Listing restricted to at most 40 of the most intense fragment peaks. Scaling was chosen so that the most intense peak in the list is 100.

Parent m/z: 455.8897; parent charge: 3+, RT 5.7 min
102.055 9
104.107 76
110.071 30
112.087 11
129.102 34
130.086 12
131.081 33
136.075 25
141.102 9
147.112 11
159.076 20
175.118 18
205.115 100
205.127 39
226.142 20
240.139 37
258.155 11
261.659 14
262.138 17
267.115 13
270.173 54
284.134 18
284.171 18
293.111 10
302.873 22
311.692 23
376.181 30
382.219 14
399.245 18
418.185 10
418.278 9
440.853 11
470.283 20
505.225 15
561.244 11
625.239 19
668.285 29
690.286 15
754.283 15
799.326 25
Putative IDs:
1. RKNPAMYENDK (confidence 99%)
PTMs: none
Elemental formula: C57H92N18O19S
Calculated mass: 1364.6507 Da
Bonds covered: 7 of 10
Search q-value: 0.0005
Species: Mus musculus
Residues whose order the peaks leave open: R1-N3, P4-A5
Peak labels: y1 = 147.112; y2 = 262.138; y3 = 376.181; y4 = 505.225; y5 = 668.285; y6 = 799.326; b3 = 399.245; b5²⁺ = 284.171; y1-H2O = 129.102; y1-NH3 = 130.086; b3-NH3 = 382.219; b4-NH3²⁺ = 240.139; immonium E = 102.055; immonium R-NH3 = 112.087; immonium Y = 136.075

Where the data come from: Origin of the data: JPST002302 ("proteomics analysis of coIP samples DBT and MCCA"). Taxonomy: Mus musculus. Recorded for this sample: genotype: wild type; treatment: anti-DBT antibody pull-down. Enzyme used for proteolysis: trypsin. Peptides were fragmented with HCD and the spectra were recorded on Q Exactive.